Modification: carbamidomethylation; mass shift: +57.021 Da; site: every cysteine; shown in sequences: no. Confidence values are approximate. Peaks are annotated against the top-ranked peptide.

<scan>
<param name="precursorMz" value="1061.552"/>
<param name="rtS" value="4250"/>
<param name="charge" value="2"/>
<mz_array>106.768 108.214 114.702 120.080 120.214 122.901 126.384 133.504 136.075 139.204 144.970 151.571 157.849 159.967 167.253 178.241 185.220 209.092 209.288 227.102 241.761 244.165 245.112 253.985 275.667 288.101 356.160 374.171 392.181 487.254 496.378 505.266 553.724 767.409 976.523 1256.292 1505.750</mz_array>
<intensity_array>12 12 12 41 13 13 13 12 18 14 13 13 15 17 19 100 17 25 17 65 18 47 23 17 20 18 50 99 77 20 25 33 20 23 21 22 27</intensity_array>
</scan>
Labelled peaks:
mz,ion
120.080,F immonium
227.102,b2-H2O
244.165,y2
245.112,b2
374.171,b3-H2O
392.181,b3
487.254,b4-H2O
505.266,b4
Best candidate: (ac)-TTFIINEEGVIEEIFTPK
ID confidence: 0.40

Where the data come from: The biological material was derived from Prevotella intermedia ATCC 25611 = DSM 20706. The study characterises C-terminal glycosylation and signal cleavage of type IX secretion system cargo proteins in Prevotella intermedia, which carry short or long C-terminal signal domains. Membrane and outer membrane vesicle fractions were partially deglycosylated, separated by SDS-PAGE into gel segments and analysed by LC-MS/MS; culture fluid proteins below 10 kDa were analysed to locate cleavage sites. Experimental condition: strain: ATCC 25611; medium: brain-heart infusion and tryptic soy broth with hemin, vitamin K and cysteine; time: 24 h growth. The enzyme used for digestion was trypsin. Measurements were performed with Orbitrap Fusion Lumos as the instrument.